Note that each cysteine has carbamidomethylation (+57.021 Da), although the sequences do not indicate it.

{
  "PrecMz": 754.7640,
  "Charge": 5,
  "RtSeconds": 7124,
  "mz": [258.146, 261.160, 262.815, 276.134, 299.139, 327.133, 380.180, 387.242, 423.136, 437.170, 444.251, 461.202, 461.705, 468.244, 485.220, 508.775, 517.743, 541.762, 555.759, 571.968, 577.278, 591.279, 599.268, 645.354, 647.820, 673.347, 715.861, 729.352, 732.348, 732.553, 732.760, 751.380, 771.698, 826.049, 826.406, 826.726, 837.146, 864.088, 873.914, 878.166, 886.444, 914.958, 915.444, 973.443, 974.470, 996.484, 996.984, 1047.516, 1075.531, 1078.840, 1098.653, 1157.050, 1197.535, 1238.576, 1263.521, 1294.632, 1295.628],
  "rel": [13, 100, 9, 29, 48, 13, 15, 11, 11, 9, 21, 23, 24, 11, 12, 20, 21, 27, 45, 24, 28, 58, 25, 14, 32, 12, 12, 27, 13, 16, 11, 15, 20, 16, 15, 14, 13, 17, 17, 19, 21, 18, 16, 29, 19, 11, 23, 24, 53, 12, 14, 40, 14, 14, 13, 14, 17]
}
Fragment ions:
258.15: y2-H2O
261.16: b2
276.13: int FQ
299.14: int YY-CO
327.13: int YY
444.25: y7^2
508.78: y8^2
555.76: b9^2
571.97: y14^3
591.28: b10^2
645.35: a5
647.82: b11^2
673.35: b5
729.35: b12^2
771.70: y19^3
826.05: y20^3
914.96: y15^2
973.44: b8
996.48: y16^2
996.98: y16^2+i
1075.53: y18^2
1078.84: y27^3
1157.05: y19^2
1238.58: y20^2
1294.63: b11
1295.63: b11+i
ID: LFFQHQGDHALYYGTYDEPSRLDEDRVQLEK, 0.90
Share of listed intensity explained: 59% | Organism: Leishmania tarentolae | Order taken from the database: L1-F2, F3-Q4, Q6-D8, G14-T15, E18-D23, D25-K31

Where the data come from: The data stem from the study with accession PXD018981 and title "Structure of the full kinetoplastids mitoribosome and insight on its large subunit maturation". The study covers Leishmania tarentolae and Trypanosoma cruzi cruzi. The enzyme used for digestion was trypsin. The spectra were recorded on Q Exactive.